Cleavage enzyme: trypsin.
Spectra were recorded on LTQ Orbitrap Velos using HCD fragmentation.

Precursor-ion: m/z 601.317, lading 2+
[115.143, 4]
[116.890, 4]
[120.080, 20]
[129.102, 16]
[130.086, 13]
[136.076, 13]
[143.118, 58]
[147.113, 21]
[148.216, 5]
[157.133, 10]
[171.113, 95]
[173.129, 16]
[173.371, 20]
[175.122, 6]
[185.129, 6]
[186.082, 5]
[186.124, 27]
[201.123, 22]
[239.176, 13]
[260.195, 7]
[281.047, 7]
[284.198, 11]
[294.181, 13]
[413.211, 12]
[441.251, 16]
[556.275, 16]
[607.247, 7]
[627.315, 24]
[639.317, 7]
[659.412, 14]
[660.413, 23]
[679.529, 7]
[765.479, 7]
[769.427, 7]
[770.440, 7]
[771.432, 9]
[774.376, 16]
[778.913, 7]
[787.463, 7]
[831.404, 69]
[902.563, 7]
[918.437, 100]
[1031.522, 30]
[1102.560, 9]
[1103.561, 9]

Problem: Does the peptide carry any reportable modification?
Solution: Nope.

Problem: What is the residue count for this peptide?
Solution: 11 residues in total.

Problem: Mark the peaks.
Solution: y1 +K (147.113), y2 +F (294.181), y3 +F (441.251), y4 +D (556.275), y5 +A (627.315), y6 +F (774.376), y7 +G (831.404), y8 +S (918.437), y9 +L (1031.522), y10 +A (1102.560), b2 +VA (171.113), b3 +L (284.198), y1-18 (129.102), y1-17 (130.086), a2 (143.118), int AL-28 (157.133), int LS-28 (173.129), int AL (185.129), int LS (201.123), immonium F (120.080), y10 13C (1103.561)

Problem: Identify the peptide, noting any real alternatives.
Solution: VALSGFADFFK
Chance of being right: 99%

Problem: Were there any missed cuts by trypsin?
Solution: Missed cleavages: none.

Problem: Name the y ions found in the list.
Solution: y1, y2, y3, y4, y5, y6, y7, y8, y9 and y10.